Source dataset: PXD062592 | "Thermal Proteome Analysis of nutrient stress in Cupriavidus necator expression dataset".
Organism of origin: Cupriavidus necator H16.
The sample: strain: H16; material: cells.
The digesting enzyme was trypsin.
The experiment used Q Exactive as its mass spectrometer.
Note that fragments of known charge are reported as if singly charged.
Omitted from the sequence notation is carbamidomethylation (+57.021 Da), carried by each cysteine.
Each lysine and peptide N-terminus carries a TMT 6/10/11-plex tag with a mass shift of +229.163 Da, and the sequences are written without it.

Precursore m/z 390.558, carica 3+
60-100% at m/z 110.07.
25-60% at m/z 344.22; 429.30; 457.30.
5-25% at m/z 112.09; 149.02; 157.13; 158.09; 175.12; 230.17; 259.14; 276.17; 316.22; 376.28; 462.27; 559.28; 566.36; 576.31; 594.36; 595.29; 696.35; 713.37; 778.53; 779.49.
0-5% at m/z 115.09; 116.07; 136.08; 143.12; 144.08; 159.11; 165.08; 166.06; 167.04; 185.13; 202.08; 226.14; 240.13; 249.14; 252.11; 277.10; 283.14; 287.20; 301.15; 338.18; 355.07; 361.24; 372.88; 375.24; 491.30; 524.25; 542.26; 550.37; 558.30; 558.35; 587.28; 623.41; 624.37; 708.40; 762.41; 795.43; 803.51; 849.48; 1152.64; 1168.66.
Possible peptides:
1. GGIHNSVTR (secure)
Calculated mass: 1168.6516 Da
Ions assigned: 175.12 y1 | 276.17 y2 | 375.24 y3 | 462.27 y4 | 576.31 y5 | 713.37 y6 | 287.20 b1 | 344.22 b2 | 457.30 b3 | 594.36 b4 | 708.40 b5 | 795.43 b6 | 158.09 y1-NH3 | 259.14 y2-NH3 | 558.30 y5-H2O | 559.28 y5-NH3 | 696.35 y6-NH3 | 316.22 a2 | 429.30 a3 | 566.36 a4 | 202.08 NS internal | 252.11 HN internal | 283.14 NSV-H2O internal | 301.15 NSV internal | 110.07 imm. H | 112.09 imm. R-NH3 | 230.17 cleaved tag